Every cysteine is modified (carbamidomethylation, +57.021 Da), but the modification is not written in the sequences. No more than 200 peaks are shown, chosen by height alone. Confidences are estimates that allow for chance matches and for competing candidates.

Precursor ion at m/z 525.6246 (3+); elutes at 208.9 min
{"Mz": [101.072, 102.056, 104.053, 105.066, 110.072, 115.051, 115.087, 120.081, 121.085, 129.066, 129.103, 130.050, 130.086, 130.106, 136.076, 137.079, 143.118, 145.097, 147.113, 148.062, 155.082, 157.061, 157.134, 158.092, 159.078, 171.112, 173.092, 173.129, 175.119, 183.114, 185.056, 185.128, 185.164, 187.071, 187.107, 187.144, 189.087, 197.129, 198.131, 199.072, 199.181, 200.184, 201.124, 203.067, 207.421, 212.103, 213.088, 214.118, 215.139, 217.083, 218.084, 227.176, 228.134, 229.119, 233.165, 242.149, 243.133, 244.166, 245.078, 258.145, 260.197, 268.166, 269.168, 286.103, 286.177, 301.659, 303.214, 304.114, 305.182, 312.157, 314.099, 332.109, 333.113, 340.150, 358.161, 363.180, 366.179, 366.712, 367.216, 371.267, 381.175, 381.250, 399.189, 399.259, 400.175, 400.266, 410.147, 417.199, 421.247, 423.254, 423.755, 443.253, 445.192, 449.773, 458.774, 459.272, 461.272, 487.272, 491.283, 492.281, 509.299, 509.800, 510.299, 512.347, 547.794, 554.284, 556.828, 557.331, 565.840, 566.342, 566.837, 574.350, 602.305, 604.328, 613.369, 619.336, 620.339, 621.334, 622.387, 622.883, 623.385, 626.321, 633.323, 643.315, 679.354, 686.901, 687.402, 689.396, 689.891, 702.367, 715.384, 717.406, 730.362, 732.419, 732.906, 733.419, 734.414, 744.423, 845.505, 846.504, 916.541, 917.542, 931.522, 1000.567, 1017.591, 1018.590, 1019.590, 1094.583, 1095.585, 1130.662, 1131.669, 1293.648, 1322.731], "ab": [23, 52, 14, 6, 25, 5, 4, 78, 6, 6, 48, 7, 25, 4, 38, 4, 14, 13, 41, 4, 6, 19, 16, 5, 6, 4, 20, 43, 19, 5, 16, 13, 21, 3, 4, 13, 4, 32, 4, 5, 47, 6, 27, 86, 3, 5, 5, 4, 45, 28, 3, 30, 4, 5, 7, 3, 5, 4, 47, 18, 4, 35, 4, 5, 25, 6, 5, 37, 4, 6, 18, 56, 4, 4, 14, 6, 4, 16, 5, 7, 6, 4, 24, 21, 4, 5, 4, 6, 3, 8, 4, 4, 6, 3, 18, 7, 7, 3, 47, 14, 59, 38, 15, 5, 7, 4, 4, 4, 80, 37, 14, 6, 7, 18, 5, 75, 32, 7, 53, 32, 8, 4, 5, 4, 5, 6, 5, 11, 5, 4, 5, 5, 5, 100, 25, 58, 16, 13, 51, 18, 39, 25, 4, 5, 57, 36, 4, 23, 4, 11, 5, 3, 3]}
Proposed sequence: SN[Deamidated]EILTAIIQGMRK
Confidence: 0.99
Modifications: deamidation on N2
Calculated mass: 1573.8498 Da
Share of listed intensity explained: 70%
From protein: Importin subunit beta-1 (KPNB1, Q14974)
Taxon: Homo sapiens
Measured neutral mass: 1573.852 Da
Annotated peaks: 101.072 = Imm-Q, 102.056 = Imm-E, 104.053 = Imm-M, 129.103 = y1-H2O, 130.086 = y1-NH3, 130.106 = y1-H2O isotope, 145.097 = TA-CO internal, 147.113 = y1, 155.082 = TA-H2O internal, 157.134 = AI-CO internal, 173.092 = TA internal, 185.056 = b2-H2O, 185.128 = AI internal, 187.144 = LT-CO internal, 197.129 = LT-H2O internal, 198.131 = LT-H2O internal isotope, 199.181 = IL-CO internal, 200.184 = IL-CO internal isotope, 203.067 = b2, 215.139 = LT internal, 217.083 = N[Deamidated]E-CO internal, 218.084 = N[Deamidated]E-CO internal isotope, 227.176 = IL internal, 242.149 = IQ internal, 243.133 = EI internal, 245.078 = N[Deamidated]E internal, 268.166 = LTA-H2O internal, 269.168 = LTA-H2O internal isotope, 286.177 = LTA internal, 301.659 = y5-NH3^2, 303.214 = y2, 304.114 = a3, 314.099 = b3-H2O, 332.109 = b3, 333.113 = b3 isotope, 340.150 = N[Deamidated]EI-H2O internal, 358.161 = N[Deamidated]EI internal, 366.712 = y6^2, 367.216 = y6^2 isotope, 399.259 = ILTA internal, 400.266 = ILTA internal isotope, 417.199 = a4, 423.254 = y7^2, 423.755 = y7^2 isotope, 445.192 = b4, 458.774 = y8^2, 459.272 = y8^2 isotope, 509.299 = y9^2, 509.800 = y9^2 isotope, 510.299 = y9^2 2nd isotope, 556.828 = y10-H2O^2, 557.331 = y10-H2O^2 isotope, 565.840 = y10^2, 566.342 = y10^2 isotope, 602.305 = y5-NH3, 619.336 = y5, 620.339 = y5 isotope, 622.387 = y11^2, 622.883 = y11^2 isotope, 623.385 = y11^2 2nd isotope, 686.901 = y12^2, 687.402 = y12^2 isotope, 702.367 = a7, 730.362 = b7, 732.419 = y6, 733.419 = y6 isotope, 744.423 = y13^2, 845.505 = y7, 846.504 = y7 isotope, 916.541 = y8, 917.542 = y8 isotope, 1000.567 = y9-NH3, 1017.591 = y9, 1018.590 = y9 isotope, 1019.590 = y9 2nd isotope, 1130.662 = y10, 1131.669 = y10 isotope

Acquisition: The specimen is from Homo sapiens. The sample: material: cells; extract: HLA class I bound peptides (immunoprecipitation); fraction: SCX fraction 2. The experiment used HCD for fragmentation.